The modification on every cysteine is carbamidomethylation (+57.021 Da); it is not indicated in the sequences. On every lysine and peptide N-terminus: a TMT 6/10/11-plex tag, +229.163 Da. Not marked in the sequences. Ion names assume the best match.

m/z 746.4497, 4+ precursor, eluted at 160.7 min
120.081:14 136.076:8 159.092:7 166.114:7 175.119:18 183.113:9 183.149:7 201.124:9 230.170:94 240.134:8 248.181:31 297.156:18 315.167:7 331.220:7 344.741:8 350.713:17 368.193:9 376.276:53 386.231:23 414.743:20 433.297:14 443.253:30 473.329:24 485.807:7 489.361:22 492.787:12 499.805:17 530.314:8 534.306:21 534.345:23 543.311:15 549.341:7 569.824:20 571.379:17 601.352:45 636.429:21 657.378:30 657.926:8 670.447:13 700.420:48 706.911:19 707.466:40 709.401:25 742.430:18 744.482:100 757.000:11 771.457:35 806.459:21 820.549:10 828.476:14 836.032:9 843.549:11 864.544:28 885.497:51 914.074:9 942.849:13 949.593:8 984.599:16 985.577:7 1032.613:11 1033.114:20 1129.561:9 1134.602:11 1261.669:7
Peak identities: 376.28 -> y1, 433.30 -> y2, 534.35 -> y3, 744.48 -> y5, 843.55 -> y6, 657.93 -> y8²⁺, 707.47 -> y9²⁺, 757.00 -> y10²⁺, 836.03 -> y12²⁺, 864.54 -> y13²⁺, 914.07 -> y14²⁺, 949.59 -> y15²⁺, 530.31 -> b4, 601.35 -> b5, 700.42 -> b6, 771.46 -> b7, 828.48 -> b8, 885.50 -> b9, 183.11 -> VT-H2O internal, 201.12 -> VT internal, 315.17 -> GVSA internal, 571.38 -> VNK internal, 670.45 -> VVNK internal, 230.17 -> whole tag
Possible sequences: {"GGVSAVAGGVTAVGSAVVNKVPLTGK": "99%"}
Mods: only the fixed ones; Molecular formula: C124[13C]12H235N32[15N]3O38; Error: -5.0 ppm; Explained intensity: 52%; From protein: Transmembrane protein 263 (TMEM263, Q8WUH6); Position in protein: 85-110; Precursor neutral mass: 2981.770 Da

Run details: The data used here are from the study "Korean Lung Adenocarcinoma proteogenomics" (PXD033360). The analysed material came from Homo sapiens. Cryo-pulverized tissue lysed in 8 M urea, reduced, alkylated, LysC/trypsin digested, TMT 10-plex labelled, high-pH reversed-phase fractionated (24 fractions), nanoLC C18 50 cm, 180 min gradient, Q Exactive DDA HCD. Conditions of this sample: material: lung tissue; clinical group: never-smoker lung adenocarcinoma without EGFR or ALK alteration; extract: tryptic peptides, high-pH reversed-phase fraction, global proteome; fraction: 4. The sample was digested using trypsin. Fragmentation by HCD; spectra measured on Q Exactive.